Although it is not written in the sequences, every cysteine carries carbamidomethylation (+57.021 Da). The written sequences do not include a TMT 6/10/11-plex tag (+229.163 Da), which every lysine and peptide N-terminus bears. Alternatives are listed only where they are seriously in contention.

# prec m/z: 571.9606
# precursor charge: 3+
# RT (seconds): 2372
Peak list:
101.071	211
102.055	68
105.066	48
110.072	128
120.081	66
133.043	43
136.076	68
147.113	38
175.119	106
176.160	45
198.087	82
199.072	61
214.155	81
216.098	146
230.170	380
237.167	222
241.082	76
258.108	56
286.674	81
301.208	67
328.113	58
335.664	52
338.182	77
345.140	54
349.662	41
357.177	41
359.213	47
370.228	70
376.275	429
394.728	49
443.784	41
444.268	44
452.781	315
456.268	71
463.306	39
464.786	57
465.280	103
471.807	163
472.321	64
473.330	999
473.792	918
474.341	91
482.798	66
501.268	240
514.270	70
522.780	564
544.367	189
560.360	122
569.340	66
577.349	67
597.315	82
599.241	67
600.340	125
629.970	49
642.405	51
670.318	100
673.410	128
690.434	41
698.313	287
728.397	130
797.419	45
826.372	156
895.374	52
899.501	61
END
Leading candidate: AS[+79.9663]MVQSQEAPK (high, 99%)
Formula: C64[13C]8H123N16[15N]2O25PS
Precursor mass error: +1.5 ppm
Share of listed intensity explained: 45%
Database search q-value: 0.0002
Precursor neutral mass: 1712.860 Da
Order not fixed by the main ion series: S2-M3, S6-Q7
Fragment matches:
m/z 101.07: immonium Q
m/z 102.06: immonium E
m/z 230.17: tag ion
m/z 237.17: y2²⁺
m/z 301.21: b1
m/z 345.14: internal SQE
m/z 370.23: b2-H3PO4
m/z 376.28: y1
m/z 473.33: y2
m/z 501.27: b3-H3PO4
m/z 544.37: y3
m/z 599.24: b3
m/z 600.34: b4-H3PO4
m/z 670.32: a4
m/z 673.41: y4
m/z 698.31: b4
m/z 728.40: b5-H3PO4
m/z 826.37: b5

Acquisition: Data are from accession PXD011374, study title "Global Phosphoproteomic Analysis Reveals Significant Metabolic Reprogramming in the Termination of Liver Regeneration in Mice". Sample from Mus musculus. Conditions of this sample: material: liver; extract: phosphopeptides (IMAC enrichment). Proteins were proteolysed with trypsin. Fragmentation was carried out by HCD, with Q Exactive Plus as the instrument.